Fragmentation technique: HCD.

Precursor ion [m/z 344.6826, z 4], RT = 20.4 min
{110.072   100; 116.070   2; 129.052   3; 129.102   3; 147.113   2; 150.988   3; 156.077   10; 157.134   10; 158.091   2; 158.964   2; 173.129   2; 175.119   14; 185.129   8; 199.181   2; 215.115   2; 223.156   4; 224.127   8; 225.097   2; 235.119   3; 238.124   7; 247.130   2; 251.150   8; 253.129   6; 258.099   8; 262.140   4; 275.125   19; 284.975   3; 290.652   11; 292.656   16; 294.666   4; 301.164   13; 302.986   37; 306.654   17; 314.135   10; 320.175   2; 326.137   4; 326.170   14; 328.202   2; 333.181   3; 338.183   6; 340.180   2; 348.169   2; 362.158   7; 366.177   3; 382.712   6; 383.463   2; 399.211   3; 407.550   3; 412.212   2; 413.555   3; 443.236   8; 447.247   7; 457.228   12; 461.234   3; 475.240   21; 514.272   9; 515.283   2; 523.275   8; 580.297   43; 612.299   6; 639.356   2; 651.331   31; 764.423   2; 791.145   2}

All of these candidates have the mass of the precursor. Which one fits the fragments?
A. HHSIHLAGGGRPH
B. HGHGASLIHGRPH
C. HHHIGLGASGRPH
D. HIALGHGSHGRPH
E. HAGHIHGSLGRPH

Answer: A

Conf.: 0.99
Matched peaks: 110.072 is imm H; 156.077 is y1; 157.134 is int(LA-CO); 185.129 is int(LA); 223.156 is int(IH-CO); 225.097 is int(HS); 235.119 is y2-H2O; 238.124 is b4++; 247.130 is a2; 251.150 is int(IH); 253.129 is y2; 262.140 is y5++; 275.125 is b2; 290.652 is y6++; 301.164 is y9+++; 306.654 is b5++; 326.170 is y7++; 338.183 is int(HSI); 340.180 is precursor-H2O++++; 362.158 is b3; 382.712 is y8++; 407.550 is b12+++; 413.555 is y12+++; 447.247 is a4; 457.228 is b4-H2O; 475.240 is b4; 523.275 is y5; 580.297 is y6; 612.299 is b5; 651.331 is y7; 764.423 is y8